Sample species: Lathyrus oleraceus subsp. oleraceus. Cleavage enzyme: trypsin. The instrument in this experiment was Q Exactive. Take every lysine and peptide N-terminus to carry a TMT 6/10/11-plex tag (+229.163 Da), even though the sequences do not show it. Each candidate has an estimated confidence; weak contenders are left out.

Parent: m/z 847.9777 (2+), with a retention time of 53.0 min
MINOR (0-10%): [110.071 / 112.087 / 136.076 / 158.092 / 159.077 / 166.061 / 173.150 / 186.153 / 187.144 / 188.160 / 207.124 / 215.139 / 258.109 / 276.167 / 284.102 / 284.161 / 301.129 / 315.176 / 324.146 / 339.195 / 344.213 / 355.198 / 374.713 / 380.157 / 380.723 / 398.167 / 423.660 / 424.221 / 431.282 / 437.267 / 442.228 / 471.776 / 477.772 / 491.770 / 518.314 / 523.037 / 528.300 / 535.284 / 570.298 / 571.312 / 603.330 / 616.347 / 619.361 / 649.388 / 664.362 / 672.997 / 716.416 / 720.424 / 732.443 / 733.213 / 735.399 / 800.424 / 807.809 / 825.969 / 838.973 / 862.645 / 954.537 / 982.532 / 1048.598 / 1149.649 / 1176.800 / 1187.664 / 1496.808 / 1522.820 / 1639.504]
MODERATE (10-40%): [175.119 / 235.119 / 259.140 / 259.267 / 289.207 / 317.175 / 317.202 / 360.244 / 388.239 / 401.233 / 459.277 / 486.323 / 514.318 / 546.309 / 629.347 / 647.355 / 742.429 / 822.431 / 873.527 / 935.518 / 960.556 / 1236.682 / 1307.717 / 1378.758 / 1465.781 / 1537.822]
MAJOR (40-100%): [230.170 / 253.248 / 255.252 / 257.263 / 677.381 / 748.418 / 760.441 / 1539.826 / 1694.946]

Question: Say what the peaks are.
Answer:
m/z 112.087: Imm-R-NH3
m/z 158.092: y1-NH3+
m/z 175.119: y1+
m/z 230.170: tag ion
m/z 259.140: y2-NH3+
m/z 276.167: y2+
m/z 289.207: a1+
m/z 317.202: b1+
m/z 360.244: a2+
m/z 388.239: b2+
m/z 431.282: a3+
m/z 459.277: b3+
m/z 518.314: a4+
m/z 528.300: b4-H2O+
m/z 546.309: b4+
m/z 619.361: a5+
m/z 629.347: b5-H2O+
m/z 647.355: b5+
m/z 664.362: y6+
m/z 732.443: a6+
m/z 735.399: y7+
m/z 742.429: b6-H2O+
m/z 760.441: b6+
m/z 822.431: y8+
m/z 838.973: parent-H2O++
m/z 873.527: b7+
m/z 935.518: y9+
m/z 960.556: b8+
m/z 1048.598: y10+
m/z 1149.649: y11+
m/z 1236.682: y12+
m/z 1307.717: y13+
m/z 1378.758: y14+
m/z 1694.946: parent+

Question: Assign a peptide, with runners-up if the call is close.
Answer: SAASTLISASSTITR - 99%